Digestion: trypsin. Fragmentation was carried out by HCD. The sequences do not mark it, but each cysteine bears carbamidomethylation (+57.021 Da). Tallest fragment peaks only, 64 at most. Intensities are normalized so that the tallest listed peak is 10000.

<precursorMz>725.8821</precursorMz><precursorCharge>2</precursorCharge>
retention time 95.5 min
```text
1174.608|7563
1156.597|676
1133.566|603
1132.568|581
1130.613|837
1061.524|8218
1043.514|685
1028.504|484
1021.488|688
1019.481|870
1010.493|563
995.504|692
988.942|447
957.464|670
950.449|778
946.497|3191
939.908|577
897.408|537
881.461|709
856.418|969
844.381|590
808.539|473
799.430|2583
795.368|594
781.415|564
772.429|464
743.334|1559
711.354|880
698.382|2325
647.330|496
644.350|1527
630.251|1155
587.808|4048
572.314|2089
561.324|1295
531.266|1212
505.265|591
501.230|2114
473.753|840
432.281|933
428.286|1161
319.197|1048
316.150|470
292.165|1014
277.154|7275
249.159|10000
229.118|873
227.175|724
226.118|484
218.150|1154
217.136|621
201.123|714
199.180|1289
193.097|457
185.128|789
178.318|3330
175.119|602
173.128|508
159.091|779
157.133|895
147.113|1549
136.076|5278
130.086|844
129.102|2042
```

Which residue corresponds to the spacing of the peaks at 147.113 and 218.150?
Difference 71.037, in line with alanine (A) (residue mass 71.037).

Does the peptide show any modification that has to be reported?
No, nothing to report.

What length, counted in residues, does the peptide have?
12 amino acid residues.

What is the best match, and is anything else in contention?
#1 YLIDFTHELTAK (prob. 99%)

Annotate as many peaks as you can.
- 147.113: y1
- 218.150: y2
- 319.197: y3
- 432.281: y4
- 561.324: y5
- 698.382: y6
- 799.430: y7
- 946.497: y8
- 473.753: y8++
- 1061.524: y9
- 531.266: y9++
- 1174.608: y10
- 587.808: y10++
- 644.350: y11++
- 277.154: b2
- 505.265: b4
- 1019.481: b8
- 1132.568: b9
- 129.102: y1-H2O
- 130.086: y1-NH3
- 201.123: y2-NH3
- 781.415: y7-H2O
- 1043.514: y9-H2O
- 1156.597: y10-H2O
- 249.159: a2
- 199.180: int(LI-CO)
- 227.175: int(LI)
- 229.118: int(ID)
- 136.076: Y immonium
- 1133.566: b9 isotope

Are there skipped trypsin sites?
Count: 0.

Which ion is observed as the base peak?
The peak at m/z 249.159 comes from a2, that is, the first 2 residues (YL), charge 1+, minus CO.

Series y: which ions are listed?
y1, y2, y3, y4, y5, y6, y7, y8, y9, y10 and y11.